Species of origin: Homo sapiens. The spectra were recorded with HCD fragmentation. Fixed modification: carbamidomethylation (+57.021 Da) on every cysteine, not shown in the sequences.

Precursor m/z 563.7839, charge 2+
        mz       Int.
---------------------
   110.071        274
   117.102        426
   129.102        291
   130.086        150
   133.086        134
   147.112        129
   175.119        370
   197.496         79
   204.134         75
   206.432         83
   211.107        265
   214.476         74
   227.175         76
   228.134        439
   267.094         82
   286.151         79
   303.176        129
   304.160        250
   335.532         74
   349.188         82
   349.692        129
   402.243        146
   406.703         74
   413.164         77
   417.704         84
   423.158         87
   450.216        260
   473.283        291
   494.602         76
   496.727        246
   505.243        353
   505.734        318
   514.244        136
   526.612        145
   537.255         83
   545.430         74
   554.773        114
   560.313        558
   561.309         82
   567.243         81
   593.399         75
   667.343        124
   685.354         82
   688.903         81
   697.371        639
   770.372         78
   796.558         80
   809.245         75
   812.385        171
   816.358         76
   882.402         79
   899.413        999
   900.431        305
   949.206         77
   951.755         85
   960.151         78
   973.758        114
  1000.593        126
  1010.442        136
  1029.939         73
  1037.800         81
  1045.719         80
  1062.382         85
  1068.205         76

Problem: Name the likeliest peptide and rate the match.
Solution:
1. VQSDHSAVQR, 99%

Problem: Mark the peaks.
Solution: 175.119 is y1; 303.176 is y2; 402.243 is y3; 473.283 is y4; 560.313 is y5; 697.371 is y6; 349.188 is y6^2; 812.385 is y7; 406.703 is y7^2; 450.216 is y8^2; 514.244 is y9^2; 228.134 is b2; 567.243 is b5; 286.151 is y2-17; 882.402 is y8-17; 505.243 is y9-18^2; 505.734 is y9-17^2; 211.107 is b2-17; 413.164 is b4-17; 554.773 is p-18^2; 110.071 is H immonium

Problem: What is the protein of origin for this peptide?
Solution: AP-1 complex subunit gamma-like 2 (AP1G2, O75843), residues 337 to 346.

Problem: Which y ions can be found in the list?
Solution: y1, y2, y3, y4, y5, y6, y7, y8 and y9.

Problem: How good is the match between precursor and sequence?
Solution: The error is +0.5 ppm, given a calculated m/z of 563.7836.